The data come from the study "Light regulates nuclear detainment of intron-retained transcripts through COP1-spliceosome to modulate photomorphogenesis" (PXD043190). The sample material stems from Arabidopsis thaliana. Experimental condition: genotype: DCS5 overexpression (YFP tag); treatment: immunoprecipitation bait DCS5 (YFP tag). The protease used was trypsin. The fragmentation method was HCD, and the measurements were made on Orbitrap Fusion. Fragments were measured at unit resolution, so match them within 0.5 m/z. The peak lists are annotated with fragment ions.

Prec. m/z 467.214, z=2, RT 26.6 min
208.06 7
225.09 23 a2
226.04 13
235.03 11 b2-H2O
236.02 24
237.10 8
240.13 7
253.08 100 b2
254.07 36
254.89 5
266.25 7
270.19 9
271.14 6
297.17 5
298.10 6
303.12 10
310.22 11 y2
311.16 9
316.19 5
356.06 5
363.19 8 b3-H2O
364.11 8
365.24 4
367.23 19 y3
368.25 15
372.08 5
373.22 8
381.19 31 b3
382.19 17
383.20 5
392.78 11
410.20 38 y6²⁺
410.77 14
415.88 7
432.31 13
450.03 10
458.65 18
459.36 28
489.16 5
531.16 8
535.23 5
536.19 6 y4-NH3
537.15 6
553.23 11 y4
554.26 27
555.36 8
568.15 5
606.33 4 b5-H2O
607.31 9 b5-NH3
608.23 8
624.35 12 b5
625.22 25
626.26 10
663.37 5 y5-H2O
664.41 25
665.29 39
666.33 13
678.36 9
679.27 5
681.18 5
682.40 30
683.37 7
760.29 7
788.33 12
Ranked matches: {"DHQWGYK": "near certain, 98%"}
Modifications: none
Elemental formula: C43H56N12O12
Calculated monoisotopic mass: 932.4141 Da
Bonds covered: 5 of 6
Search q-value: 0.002
Residues the ladder does not order: Y6-K7